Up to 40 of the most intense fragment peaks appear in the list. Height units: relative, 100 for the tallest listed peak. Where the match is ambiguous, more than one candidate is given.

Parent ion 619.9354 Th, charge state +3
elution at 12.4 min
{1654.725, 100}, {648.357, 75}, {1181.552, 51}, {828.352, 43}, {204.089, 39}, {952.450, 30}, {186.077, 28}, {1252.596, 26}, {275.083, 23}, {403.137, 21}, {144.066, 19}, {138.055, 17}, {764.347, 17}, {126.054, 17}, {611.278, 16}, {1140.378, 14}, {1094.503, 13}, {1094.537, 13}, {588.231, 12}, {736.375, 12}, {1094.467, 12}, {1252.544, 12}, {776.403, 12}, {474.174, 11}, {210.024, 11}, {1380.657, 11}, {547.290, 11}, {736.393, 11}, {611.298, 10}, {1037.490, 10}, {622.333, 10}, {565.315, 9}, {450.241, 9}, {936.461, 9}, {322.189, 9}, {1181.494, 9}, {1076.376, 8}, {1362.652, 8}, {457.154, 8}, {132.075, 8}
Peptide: NC[Carbamidomethyl]QASGTC[Carbamidomethyl]QPTQFR and O-linked sugar of composition HexNAc1 (+203.079 Da), position not fixed by the fragments
Est. probability: 90%
What each peak is: HexNAc fragment oxonium (138.055), HexNAc fragment oxonium (144.066), HexNAc-H2O oxonium (186.077), HexNAc oxonium (204.089), b2 (275.083), y2 (322.189), b3 (403.137), y3 (450.241), b4-NH3 (457.154), b4 (474.174), y5 (648.357), y6 (776.403), y8 (1037.490), y9 (1094.503), y10 (1181.552), y11 (1252.596), y12 (1380.657), Y0 (1654.725)

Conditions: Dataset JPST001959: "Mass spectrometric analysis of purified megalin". The biological source of the sample is Rattus rattus. Conditions of this sample: extract: purified megalin with co-purified proteins. Proteins were cut into peptides with trypsin. The spectra were recorded on TripleTOF 5600.